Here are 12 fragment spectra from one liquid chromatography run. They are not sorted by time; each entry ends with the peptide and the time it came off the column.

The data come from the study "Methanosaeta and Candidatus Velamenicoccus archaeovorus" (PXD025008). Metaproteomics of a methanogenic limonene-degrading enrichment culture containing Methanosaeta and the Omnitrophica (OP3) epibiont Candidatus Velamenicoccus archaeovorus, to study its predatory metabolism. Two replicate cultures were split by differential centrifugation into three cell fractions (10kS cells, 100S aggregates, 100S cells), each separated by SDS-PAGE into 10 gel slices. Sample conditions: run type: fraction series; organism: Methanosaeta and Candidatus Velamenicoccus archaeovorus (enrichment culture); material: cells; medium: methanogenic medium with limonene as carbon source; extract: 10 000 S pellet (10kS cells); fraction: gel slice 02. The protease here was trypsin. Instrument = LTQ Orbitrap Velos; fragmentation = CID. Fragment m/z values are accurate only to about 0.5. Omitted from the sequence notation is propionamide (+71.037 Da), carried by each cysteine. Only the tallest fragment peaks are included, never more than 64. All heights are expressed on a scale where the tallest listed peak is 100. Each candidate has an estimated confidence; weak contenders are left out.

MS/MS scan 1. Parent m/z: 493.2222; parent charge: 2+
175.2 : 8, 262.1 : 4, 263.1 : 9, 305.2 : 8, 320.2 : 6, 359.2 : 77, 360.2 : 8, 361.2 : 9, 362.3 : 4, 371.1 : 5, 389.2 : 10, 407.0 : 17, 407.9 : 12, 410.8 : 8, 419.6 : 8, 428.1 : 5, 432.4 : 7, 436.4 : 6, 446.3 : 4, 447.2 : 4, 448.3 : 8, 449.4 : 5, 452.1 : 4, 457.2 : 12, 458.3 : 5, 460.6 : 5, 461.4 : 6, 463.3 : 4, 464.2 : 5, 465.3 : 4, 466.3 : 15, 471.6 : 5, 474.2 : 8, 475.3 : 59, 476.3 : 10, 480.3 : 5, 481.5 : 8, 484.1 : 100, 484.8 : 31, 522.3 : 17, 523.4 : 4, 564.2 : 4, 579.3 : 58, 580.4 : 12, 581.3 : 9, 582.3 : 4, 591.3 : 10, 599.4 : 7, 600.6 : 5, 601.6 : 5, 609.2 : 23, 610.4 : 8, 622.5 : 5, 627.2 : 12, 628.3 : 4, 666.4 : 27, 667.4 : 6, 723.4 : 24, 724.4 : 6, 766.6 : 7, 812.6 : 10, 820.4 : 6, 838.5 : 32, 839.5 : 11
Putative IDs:
* FDGSGYPSR 0.99
Labelled peaks:
m/z 175.2: y1
m/z 262.1: y2
m/z 263.1: b2
m/z 320.2: b3
m/z 359.2: y3
m/z 360.2: y3 isotope
m/z 389.2: b4-H2O
m/z 407.0: b4
m/z 446.3: b5-H2O
m/z 464.2: b5
m/z 484.1: parent-H2O 2+
m/z 522.3: y4
m/z 523.4: y4 isotope
m/z 579.3: y5
m/z 580.4: y5 isotope
m/z 609.2: b6-H2O
m/z 610.4: b6-H2O isotope
m/z 627.2: b6
m/z 628.3: b6 isotope
m/z 666.4: y6
m/z 667.4: y6 isotope
m/z 723.4: y7
m/z 820.4: y8-H2O
m/z 838.5: y8
m/z 839.5: y8 isotope
tR = 23.1 min

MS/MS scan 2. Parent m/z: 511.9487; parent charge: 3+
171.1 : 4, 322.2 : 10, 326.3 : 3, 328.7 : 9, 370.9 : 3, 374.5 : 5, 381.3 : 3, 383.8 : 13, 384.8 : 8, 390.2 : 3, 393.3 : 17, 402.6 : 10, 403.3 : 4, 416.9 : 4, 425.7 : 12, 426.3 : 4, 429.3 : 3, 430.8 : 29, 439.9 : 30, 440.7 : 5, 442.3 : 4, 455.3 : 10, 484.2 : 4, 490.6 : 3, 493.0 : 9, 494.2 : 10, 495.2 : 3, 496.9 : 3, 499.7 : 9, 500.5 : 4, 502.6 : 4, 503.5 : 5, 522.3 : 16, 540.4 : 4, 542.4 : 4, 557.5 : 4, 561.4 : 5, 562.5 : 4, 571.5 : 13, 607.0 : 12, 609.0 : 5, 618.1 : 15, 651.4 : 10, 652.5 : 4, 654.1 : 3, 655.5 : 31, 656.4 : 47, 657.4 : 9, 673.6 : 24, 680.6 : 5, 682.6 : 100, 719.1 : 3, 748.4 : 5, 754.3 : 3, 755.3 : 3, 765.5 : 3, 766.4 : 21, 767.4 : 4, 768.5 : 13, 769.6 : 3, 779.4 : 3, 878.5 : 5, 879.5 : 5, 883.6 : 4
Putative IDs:
* KLNVSILDEEAFR 0.99
Labelled peaks:
m/z 322.2: y2
m/z 383.8: y6 2+
m/z 393.3: y3
m/z 439.9: y7 2+
m/z 442.3: b8 2+
m/z 455.3: b4
m/z 496.9: y8 2+
m/z 522.3: y4
m/z 540.4: y9 2+
m/z 542.4: b5
m/z 571.5: b10 2+
m/z 607.0: b11 2+
m/z 651.4: y5
m/z 652.5: y5 isotope
m/z 655.5: b6
m/z 680.6: b12 2+
m/z 748.4: y6-H2O
m/z 766.4: y6
m/z 767.4: y6 isotope
m/z 768.5: b7
m/z 769.6: b7 isotope
m/z 883.6: b8
tR = 51.4 min

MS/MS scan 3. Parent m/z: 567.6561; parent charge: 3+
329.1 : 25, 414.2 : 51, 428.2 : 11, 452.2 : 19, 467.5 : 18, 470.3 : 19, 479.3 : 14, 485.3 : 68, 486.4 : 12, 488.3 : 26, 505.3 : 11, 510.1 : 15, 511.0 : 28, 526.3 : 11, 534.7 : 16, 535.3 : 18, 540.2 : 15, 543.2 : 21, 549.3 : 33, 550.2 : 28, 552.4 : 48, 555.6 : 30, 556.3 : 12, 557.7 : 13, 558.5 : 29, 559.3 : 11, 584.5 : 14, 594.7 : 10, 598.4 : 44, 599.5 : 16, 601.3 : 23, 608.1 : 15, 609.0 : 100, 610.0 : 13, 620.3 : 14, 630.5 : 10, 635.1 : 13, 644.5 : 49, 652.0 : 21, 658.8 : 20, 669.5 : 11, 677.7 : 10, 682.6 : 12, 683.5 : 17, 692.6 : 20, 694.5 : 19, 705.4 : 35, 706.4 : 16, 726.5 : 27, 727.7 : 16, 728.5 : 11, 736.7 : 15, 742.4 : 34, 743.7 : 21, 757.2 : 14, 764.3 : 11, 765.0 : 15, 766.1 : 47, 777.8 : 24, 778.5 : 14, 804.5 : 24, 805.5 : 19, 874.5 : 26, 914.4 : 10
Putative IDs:
* GLFGKEEITQIAPAVK 0.99
Labelled peaks:
m/z 414.2: y4
m/z 485.3: y5
m/z 486.4: y5 isotope
m/z 488.3: b9 2+
m/z 535.3: y10 2+
m/z 552.4: b10 2+
m/z 598.4: y6
m/z 599.5: y6 isotope
m/z 609.0: b11 2+
m/z 644.5: b12 2+
m/z 692.6: y13 2+
m/z 726.5: y7
m/z 727.7: y7 isotope
m/z 766.1: y14 2+
m/z 874.5: b8
tR = 50.9 min

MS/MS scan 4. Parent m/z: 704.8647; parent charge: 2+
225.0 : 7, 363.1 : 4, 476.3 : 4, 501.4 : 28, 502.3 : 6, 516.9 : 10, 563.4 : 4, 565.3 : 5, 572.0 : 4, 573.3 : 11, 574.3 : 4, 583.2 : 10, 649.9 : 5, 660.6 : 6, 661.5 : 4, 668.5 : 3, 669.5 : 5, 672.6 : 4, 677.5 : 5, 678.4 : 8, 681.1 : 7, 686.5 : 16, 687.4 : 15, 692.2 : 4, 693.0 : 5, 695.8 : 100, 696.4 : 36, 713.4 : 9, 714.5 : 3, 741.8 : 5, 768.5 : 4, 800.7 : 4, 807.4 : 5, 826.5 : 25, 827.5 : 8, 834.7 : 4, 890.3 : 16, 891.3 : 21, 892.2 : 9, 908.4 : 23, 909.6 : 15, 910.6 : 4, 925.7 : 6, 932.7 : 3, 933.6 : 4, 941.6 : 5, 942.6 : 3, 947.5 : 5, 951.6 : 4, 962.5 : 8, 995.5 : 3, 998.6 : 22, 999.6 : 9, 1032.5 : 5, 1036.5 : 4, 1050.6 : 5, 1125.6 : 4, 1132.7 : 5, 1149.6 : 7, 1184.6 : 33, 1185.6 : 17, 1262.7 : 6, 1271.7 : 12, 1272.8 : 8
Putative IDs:
* HSWGDLPDAGLIK 0.99
Labelled peaks:
m/z 225.0: b2
m/z 501.4: y5
m/z 502.3: y5 isotope
m/z 565.3: b5-H2O
m/z 583.2: b5
m/z 678.4: b6-H2O
m/z 695.8: parent-H2O 2+
m/z 713.4: y7
m/z 714.5: y7 isotope
m/z 826.5: y8
m/z 827.5: y8 isotope
m/z 890.3: b8-H2O
m/z 908.4: b8
m/z 909.6: b8 isotope
m/z 941.6: y9
m/z 942.6: y9 isotope
m/z 998.6: y10
m/z 999.6: y10 isotope
m/z 1036.5: b10
m/z 1149.6: b11
m/z 1184.6: y11
m/z 1185.6: y11 isotope
m/z 1262.7: b12
m/z 1271.7: y12
m/z 1272.8: y12 isotope
tR = 52.3 min

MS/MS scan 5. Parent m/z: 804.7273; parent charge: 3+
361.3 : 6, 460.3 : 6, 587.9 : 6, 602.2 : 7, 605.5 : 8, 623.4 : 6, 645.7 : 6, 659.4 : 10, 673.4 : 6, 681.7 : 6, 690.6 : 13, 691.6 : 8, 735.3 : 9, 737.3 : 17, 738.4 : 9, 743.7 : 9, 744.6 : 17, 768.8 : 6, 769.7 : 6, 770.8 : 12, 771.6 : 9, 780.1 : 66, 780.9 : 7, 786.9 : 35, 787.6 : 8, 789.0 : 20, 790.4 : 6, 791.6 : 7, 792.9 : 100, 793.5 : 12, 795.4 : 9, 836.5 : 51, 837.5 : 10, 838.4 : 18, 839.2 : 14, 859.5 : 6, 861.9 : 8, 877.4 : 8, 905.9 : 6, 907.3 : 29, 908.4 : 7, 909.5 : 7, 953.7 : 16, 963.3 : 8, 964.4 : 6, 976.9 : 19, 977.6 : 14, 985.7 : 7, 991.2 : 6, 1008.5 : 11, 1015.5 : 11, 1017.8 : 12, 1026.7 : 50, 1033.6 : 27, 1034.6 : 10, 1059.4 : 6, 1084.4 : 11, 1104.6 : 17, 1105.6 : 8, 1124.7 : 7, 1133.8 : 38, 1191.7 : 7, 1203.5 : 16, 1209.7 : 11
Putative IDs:
* SGTTDTQWGVAVGGSTAVNYVDVK 0.99
Labelled peaks:
m/z 361.3: y3
m/z 460.3: y4
m/z 602.2: b12 2+
m/z 623.4: y5
m/z 659.4: b14 2+
m/z 673.4: b7-H2O
m/z 690.6: y14 2+
m/z 737.3: y6
m/z 738.4: y6 isotope
m/z 744.6: b16-H2O 2+
m/z 780.1: b17-H2O 2+
m/z 789.0: b17 2+
m/z 836.5: y7
m/z 837.5: y7 isotope
m/z 838.4: b18 2+
m/z 877.4: b8
m/z 907.3: y8
m/z 908.4: y8 isotope
m/z 976.9: b20 2+
m/z 1008.5: y9
m/z 1015.5: b10-H2O
m/z 1026.7: b21 2+
m/z 1033.6: b10 or y20 2+
m/z 1084.4: y21 2+ or b22 2+
m/z 1104.6: b11
m/z 1105.6: b11 isotope
m/z 1133.8: b23 2+
m/z 1203.5: b12
m/z 1209.7: y12
tR = 55.1 min

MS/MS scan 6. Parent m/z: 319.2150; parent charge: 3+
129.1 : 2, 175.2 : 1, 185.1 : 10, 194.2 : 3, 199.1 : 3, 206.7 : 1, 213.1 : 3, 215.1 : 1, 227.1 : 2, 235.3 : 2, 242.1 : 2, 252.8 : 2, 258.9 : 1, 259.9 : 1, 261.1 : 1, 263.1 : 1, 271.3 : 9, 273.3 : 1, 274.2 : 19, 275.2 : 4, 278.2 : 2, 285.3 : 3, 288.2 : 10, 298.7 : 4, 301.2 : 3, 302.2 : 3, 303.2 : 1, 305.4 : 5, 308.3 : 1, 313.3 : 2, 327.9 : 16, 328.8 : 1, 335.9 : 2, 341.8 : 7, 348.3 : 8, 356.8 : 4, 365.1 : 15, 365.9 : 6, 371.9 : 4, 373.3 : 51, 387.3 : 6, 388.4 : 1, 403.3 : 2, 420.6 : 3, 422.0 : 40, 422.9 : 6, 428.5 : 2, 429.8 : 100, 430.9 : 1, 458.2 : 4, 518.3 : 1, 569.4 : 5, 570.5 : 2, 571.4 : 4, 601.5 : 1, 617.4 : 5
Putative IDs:
* ILKDVIVR 0.99
Labelled peaks:
m/z 199.1: a2
m/z 274.2: y2
m/z 285.3: b5 2+
m/z 301.2: y5 2+
m/z 341.8: b6 2+
m/z 365.1: y6 2+
m/z 387.3: y3
m/z 388.4: y3 isotope
m/z 422.0: y7 2+
m/z 569.4: b5
m/z 570.5: b5 isotope
tR = 27.1 min

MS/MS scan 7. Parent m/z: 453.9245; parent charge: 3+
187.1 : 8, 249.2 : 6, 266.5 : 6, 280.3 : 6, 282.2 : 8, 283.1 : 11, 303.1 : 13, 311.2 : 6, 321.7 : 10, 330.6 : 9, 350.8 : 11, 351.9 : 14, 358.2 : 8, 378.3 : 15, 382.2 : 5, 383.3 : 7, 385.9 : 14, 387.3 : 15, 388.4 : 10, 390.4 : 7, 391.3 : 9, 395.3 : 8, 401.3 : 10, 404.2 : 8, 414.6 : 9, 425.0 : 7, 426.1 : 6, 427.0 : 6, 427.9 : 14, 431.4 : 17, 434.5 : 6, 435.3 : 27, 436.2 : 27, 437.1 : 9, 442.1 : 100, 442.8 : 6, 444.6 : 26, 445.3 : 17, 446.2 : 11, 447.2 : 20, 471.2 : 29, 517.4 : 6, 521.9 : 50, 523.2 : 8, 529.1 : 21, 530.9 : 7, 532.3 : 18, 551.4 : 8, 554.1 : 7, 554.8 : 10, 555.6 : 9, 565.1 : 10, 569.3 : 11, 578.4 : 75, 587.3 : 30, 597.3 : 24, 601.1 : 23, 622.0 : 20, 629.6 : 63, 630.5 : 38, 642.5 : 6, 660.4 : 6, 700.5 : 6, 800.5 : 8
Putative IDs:
* VSITSVLQTQAGR 0.99
Labelled peaks:
m/z 187.1: b2
m/z 282.2: b3-H2O
m/z 303.1: y3
m/z 330.6: y6 2+
m/z 350.8: b7 2+
m/z 383.3: b4-H2O
m/z 387.3: y7 2+
m/z 401.3: b4
m/z 431.4: y4
m/z 521.9: y10-H2O 2+
m/z 530.9: y10 2+
m/z 532.3: y5
m/z 565.1: b11 2+
m/z 578.4: y11-H2O 2+
m/z 587.3: b6 or y11 2+
m/z 660.4: y6
m/z 700.5: b7
tR = 47.1 min

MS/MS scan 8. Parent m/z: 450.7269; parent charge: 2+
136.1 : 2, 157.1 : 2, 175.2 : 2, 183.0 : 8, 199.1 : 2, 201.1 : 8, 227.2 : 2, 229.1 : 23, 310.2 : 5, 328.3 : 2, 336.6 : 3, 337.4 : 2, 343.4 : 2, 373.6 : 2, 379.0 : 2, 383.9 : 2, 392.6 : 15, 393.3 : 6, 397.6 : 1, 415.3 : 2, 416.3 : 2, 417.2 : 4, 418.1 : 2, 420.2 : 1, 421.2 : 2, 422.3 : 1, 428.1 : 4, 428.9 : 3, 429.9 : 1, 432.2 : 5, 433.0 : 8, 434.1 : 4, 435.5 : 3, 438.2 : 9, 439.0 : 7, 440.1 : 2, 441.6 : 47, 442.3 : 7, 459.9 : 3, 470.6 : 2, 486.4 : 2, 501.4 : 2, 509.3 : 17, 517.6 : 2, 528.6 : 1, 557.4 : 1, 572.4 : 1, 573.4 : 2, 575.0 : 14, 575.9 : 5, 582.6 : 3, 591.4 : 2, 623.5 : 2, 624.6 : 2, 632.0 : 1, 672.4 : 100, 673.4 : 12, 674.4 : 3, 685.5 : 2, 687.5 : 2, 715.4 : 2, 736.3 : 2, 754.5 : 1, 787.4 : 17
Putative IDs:
* LDYAQYK 0.99
Labelled peaks:
m/z 201.1: a2
m/z 229.1: b2
m/z 310.2: y2
m/z 438.2: y3
m/z 441.6: parent-H2O 2+
m/z 509.3: y4
m/z 591.4: b5
m/z 672.4: y5
m/z 673.4: y5 isotope
m/z 787.4: y6
tR = 26.7 min

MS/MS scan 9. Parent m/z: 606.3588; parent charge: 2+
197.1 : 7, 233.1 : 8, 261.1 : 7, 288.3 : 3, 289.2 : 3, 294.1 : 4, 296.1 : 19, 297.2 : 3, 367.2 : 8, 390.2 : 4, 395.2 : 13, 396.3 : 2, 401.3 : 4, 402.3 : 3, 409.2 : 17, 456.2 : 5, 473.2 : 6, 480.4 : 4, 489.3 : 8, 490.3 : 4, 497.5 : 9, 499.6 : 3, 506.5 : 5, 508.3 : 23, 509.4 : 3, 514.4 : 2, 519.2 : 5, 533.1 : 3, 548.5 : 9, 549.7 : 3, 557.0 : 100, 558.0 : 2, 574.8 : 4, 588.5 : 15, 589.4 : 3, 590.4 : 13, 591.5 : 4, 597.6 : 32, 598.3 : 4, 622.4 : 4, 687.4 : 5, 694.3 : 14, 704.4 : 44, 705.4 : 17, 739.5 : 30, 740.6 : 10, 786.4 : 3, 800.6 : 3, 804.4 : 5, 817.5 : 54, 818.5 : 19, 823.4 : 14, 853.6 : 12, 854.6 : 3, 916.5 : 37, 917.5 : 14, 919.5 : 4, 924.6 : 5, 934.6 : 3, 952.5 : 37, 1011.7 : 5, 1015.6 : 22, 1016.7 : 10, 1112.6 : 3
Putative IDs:
* VPVVINTSLNR 0.99
Labelled peaks:
m/z 197.1: b2
m/z 289.2: y2
m/z 296.1: b3 or y5 2+
m/z 367.2: a4
m/z 395.2: b4
m/z 396.3: b4 isotope
m/z 402.3: y3
m/z 409.2: y7 2+
m/z 489.3: y4
m/z 508.3: b5
m/z 509.4: b5 isotope
m/z 557.0: y10 2+
m/z 590.4: y5
m/z 591.5: y5 isotope
m/z 597.6: parent-H2O 2+
m/z 622.4: b6
m/z 687.4: y6-NH3
m/z 704.4: y6
m/z 705.4: y6 isotope
m/z 817.5: y7
m/z 818.5: y7 isotope
m/z 916.5: y8
m/z 917.5: y8 isotope
m/z 1015.6: y9
m/z 1016.7: y9 isotope
m/z 1112.6: y10
tR = 38.1 min

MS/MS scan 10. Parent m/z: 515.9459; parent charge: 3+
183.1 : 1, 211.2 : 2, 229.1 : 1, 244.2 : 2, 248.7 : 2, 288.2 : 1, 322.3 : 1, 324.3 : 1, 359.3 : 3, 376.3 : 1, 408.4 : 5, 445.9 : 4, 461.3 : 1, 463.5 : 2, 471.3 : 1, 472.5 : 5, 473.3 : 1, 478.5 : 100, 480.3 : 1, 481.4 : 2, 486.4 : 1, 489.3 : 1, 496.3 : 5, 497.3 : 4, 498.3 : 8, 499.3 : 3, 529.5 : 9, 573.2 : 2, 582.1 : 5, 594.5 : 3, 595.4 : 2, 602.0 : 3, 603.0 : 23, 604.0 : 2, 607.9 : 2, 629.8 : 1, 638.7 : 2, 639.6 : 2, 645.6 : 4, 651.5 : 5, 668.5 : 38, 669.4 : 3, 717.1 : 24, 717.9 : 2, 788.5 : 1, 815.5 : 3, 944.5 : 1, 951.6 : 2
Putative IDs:
* LPMFLEGYVHALR 0.99
Labelled peaks:
m/z 359.3: y3
m/z 408.4: y7 2+
m/z 478.5: y12 3+ or y4-H2O
m/z 496.3: y4
m/z 529.5: y9 2+
m/z 603.0: y10 2+
m/z 668.5: y11 2+
m/z 717.1: y12 2+
m/z 815.5: y7
tR = 66.1 min

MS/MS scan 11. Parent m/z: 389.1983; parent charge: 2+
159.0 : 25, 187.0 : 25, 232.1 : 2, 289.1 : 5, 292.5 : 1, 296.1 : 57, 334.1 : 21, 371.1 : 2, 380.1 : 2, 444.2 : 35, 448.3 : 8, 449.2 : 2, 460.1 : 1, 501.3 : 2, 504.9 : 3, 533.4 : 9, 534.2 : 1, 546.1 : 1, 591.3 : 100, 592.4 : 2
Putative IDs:
* SVFPDGR 0.95
Labelled peaks:
m/z 159.0: a2
m/z 187.0: b2
m/z 232.1: y2
m/z 296.1: y5 2+
m/z 334.1: b3
m/z 444.2: y4
m/z 591.3: y5
m/z 592.4: y5 isotope
tR = 27.4 min

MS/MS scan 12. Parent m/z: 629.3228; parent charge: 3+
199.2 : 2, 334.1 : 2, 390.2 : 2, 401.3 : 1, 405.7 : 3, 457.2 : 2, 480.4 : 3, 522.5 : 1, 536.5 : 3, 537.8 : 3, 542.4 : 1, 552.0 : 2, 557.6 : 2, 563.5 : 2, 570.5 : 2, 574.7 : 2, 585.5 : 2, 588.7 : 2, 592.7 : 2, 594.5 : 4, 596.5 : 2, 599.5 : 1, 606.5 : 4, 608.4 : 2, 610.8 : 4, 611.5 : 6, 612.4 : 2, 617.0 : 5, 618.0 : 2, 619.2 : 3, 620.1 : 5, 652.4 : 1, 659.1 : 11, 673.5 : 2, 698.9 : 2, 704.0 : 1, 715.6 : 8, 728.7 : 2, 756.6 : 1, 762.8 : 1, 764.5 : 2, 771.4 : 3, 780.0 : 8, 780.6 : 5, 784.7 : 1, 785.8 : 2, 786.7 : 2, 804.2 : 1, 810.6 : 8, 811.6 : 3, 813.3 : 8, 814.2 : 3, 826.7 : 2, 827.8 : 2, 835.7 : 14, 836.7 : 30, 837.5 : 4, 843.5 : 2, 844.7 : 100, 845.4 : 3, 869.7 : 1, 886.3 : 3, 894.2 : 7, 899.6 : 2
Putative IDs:
* VVEEIELDAHVFDGSVK 0.99
Labelled peaks:
m/z 457.2: b4
m/z 480.4: y9 2+
m/z 537.8: y10 2+
m/z 594.5: y11 2+
m/z 659.1: y12 2+
m/z 715.6: y13 2+
m/z 780.0: y14 2+
m/z 835.7: y15-H2O 2+ or y15-NH3 2+
m/z 844.7: y15 2+
m/z 894.2: y16 2+
tR = 58.1 min